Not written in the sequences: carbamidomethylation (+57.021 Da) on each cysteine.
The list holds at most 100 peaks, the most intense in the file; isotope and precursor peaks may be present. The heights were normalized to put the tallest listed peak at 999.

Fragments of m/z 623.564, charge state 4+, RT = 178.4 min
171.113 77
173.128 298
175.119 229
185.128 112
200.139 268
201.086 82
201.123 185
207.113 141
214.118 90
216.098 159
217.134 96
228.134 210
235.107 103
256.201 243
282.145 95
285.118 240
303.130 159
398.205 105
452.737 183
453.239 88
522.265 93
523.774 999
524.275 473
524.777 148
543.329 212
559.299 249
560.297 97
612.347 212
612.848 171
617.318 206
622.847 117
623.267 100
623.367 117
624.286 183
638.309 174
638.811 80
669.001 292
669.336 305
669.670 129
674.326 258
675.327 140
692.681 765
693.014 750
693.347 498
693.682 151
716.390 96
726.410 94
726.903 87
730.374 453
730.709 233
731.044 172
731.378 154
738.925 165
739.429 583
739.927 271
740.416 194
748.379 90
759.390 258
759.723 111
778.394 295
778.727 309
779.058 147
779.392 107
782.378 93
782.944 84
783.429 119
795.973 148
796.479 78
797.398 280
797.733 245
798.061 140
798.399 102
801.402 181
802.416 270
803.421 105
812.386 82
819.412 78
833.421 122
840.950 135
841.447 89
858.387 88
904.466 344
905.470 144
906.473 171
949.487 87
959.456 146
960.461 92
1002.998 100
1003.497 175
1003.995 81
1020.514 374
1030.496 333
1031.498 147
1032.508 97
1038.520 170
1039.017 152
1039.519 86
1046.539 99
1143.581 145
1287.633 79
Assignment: TGGSIAFTRPLN[Deamidated]GGDPFKDTPWR (0.95)
Modifications: deamidation on N12 | Formula: C112H167N31O34 | Calculated mass: 2490.2292 Da | Intensity explained: 58% | Backbone bonds with an ion: 13 of 22 | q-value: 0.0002 | Neutral mass: 2490.227 Da | Stretches of unproven order: F7-N12, G13-D15, T20-W22
Peak assignments: 175.12 is y1, 559.30 is y4, 674.33 is y5, 802.42 is y6, 949.49 is y7, 1046.54 is y8, 523.77 is y8^2, 638.31 is y11^2, 1003.00 is y17^2, 669.00 is y17^3, 1038.52 is y18^2, 692.68 is y18^3, 730.37 is y19^3, 759.39 is y20^3, 778.39 is y21^3, 797.40 is y22^3, 216.10 is b3, 303.13 is b4, 285.12 is b4-H2O, 398.21 is b5-H2O, 173.13 is internal SI-CO, 185.13 is internal IA, 201.12 is internal SI, 524.28 is y8^2 M+1, 524.78 is y8^2 M+2, 560.30 is y4 M+1, 638.81 is y11^2 M+1, 669.34 is y17^3 M+1, 669.67 is y17^3 M+2, 675.33 is y5 M+1, 693.01 is y18^3 M+1, 693.35 is y18^3 M+2, 693.68 is y18^3 M+3, 730.71 is y19^3 M+1, 731.04 is y19^3 M+2, 731.38 is y19^3 M+3, 759.72 is y20^3 M+1, 778.73 is y21^3 M+1, 779.06 is y21^3 M+2, 779.39 is y21^3 M+3, 797.73 is y22^3 M+1, 798.06 is y22^3 M+2, 798.40 is y22^3 M+3, 803.42 is y6 M+1, 1003.50 is y17^2 M+1, 1004.00 is y17^2 M+2, 1039.02 is y18^2 M+1, 1039.52 is y18^2 M+2

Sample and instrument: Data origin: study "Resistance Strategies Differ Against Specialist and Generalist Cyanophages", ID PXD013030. Experimental condition: organism: Synechococcus; treatment: uninfected. Proteolysis was carried out with trypsin. Run on Q Exactive, fragmented with HCD.